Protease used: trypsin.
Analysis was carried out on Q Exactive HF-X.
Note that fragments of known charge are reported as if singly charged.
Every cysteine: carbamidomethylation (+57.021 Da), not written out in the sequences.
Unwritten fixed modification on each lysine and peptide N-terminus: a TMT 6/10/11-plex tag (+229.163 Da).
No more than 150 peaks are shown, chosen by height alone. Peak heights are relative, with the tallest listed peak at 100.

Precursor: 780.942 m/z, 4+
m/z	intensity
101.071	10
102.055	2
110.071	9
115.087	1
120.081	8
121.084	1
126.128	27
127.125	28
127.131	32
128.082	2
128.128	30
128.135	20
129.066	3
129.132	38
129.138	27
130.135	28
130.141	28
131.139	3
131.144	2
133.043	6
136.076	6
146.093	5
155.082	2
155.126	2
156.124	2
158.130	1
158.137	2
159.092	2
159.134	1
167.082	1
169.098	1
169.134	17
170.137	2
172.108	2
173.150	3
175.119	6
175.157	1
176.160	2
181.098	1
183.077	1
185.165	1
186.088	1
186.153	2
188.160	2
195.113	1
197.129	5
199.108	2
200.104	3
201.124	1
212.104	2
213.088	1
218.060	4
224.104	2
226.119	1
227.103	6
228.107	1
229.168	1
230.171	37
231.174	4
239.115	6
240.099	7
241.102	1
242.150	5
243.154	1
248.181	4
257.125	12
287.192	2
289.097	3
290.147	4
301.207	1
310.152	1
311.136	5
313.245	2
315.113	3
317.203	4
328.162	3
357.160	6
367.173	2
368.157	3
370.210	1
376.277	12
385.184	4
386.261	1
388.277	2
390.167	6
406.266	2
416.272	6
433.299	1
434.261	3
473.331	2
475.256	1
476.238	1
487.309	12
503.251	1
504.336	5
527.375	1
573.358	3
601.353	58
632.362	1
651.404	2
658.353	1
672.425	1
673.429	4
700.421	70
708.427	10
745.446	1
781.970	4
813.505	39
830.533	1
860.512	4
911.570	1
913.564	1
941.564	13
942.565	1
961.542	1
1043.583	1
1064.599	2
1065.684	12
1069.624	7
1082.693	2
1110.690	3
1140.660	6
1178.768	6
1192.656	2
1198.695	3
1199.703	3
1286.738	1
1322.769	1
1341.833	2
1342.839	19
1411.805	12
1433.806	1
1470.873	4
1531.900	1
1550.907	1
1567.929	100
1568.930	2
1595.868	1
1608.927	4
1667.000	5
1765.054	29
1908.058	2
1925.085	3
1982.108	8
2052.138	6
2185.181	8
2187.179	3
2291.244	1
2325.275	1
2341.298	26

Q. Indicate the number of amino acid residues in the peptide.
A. It has 22 residues.

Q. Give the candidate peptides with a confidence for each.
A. SVANVIQQAGCPVPEYIKGFQK, very high

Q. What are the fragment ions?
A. 101.071 imm Q, 102.055 imm E, 120.081 imm F, 121.084 imm F iso1, 126.128 reporter ion, 127.125 reporter ion, 127.131 reporter ion, 128.128 reporter ion, 128.135 reporter ion, 129.066 int. AG, 129.132 reporter ion, 129.138 reporter ion, 130.135 reporter ion, 130.141 reporter ion, 131.139 reporter ion, 131.144 reporter ion, 133.043 imm C(cam), 136.076 imm Y, 169.134 int. PV-CO, 170.137 int. PV-CO iso1, 172.108 int. QA-CO, 186.088 int. AN, 197.129 int. PV, 199.108 int. PE-CO, 200.104 int. QA, 218.060 int. GC, 227.103 int. PE, 228.107 int. PE iso1, 230.171 cleaved tag, 231.174 cleaved tag iso1, 242.150 int. IQ, 243.154 int. IQ iso1, 257.125 int. QQ, 289.097 int. AGC, 315.113 int. GCP, 317.203 b1, 328.162 int. QQA, 357.160 int. CPV, 370.210 int. IQQ, 376.277 y1, 385.184 int. QQAG, 388.277 a2, 390.167 int. PEY, 416.272 b2, 487.309 b3, 503.251 int. PEYI, 504.336 y2, 573.358 a4, 601.353 b4, 651.404 y3, 672.425 a5, 700.421 b5, 708.427 y4, 813.505 b6, 860.512 int. PEYIK, 913.564 a7, 941.564 b7, 942.565 b7 iso1, 1065.684 y5, 1069.624 b8, 1140.660 b9, 1178.768 y6, 1341.833 y7, 1470.873 y8, 1550.907 y9-NH3, 1567.929 y9, 1568.930 y9 iso1, 1667.000 y10, 2052.138 y14, 2291.244 y16-NH3

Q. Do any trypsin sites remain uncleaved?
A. Number missed: 1, directly after K18.

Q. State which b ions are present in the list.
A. b1, b2, b3, b4, b5, b6, b7, b8 and b9.